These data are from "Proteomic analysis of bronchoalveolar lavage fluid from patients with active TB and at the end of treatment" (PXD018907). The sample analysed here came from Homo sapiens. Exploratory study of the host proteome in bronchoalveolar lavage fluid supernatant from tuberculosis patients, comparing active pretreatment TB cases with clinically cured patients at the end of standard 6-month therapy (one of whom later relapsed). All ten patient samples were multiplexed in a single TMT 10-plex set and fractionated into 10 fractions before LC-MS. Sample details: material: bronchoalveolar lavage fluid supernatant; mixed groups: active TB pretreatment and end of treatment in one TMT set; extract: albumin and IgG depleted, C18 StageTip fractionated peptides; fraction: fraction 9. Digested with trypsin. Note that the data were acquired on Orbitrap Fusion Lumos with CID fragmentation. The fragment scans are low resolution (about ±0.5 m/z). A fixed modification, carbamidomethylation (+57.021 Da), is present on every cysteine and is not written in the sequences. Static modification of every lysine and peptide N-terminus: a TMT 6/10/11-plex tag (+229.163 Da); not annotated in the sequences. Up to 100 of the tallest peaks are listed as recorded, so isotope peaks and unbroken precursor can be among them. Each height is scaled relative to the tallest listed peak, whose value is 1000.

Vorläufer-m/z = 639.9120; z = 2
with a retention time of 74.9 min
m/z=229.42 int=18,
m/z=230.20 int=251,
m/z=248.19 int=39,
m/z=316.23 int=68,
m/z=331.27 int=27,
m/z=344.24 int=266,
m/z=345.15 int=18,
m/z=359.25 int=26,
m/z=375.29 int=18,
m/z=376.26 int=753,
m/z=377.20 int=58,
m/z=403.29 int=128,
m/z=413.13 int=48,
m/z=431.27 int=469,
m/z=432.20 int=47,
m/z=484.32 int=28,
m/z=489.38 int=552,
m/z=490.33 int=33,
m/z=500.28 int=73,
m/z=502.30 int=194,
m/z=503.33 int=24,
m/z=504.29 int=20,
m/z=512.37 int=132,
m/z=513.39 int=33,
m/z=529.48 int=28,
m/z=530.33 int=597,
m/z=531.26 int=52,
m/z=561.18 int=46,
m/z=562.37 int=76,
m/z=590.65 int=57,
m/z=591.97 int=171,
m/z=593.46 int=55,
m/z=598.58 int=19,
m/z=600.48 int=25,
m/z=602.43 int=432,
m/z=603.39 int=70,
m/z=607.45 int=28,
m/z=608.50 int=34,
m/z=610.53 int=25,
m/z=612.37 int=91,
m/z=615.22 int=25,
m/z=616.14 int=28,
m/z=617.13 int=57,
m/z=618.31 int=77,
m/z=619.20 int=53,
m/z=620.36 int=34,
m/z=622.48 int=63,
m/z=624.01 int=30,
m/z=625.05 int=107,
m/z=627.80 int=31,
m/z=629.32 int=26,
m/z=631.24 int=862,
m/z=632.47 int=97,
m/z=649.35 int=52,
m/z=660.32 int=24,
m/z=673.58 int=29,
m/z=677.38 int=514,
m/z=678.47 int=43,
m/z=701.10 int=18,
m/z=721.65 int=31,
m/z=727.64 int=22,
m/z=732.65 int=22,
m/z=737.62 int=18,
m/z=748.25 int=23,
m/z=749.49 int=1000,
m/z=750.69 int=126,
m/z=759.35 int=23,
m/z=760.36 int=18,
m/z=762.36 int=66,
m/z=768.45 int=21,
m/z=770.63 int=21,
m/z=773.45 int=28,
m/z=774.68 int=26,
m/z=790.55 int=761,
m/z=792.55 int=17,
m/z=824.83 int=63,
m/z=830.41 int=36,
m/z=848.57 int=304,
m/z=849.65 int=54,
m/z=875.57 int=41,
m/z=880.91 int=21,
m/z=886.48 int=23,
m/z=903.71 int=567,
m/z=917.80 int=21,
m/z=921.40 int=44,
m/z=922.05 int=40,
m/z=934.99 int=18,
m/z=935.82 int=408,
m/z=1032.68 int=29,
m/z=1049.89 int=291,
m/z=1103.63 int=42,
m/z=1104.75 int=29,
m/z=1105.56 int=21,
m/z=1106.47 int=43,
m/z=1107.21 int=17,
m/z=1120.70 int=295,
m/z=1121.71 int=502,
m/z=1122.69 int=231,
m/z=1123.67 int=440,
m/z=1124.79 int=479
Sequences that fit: {"NSVFLIK": "high, 99%"}
Modifications: only the fixed ones | Formula: C55[13C]8H105N11[15N]2O14 | Precursor error: -1.5 ppm | Explained intensity: 64% | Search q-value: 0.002 | Species: Homo sapiens | Cleavage: one end was not made by the enzyme
Peak labels: 749.49 is y4 | 631.24 is parent-H2O²⁺ | 790.55 is b5 | 376.26 is y1 | 530.33 is b3 | 903.71 is b6 | 489.38 is y2 | 677.38 is b4 | 431.27 is b2 | 602.43 is y3 | 935.82 is y6 | 848.57 is y5 | 344.24 is b1 | 502.30 is a3 | 512.37 is b3-H2O | 403.29 is a2 | 750.69 is y4+i | 603.39 is y3+i | 316.23 is a1 | 377.20 is y1+i | 849.65 is y5+i | 649.35 is a4 | 531.26 is b3+i | 432.20 is b2+i | 678.47 is b4+i | 875.57 is a6 | 490.33 is y2+i | 773.45 is b5-NH3 | 359.25 is y1-NH3 | 660.32 is b4-NH3 | 886.48 is b6-NH3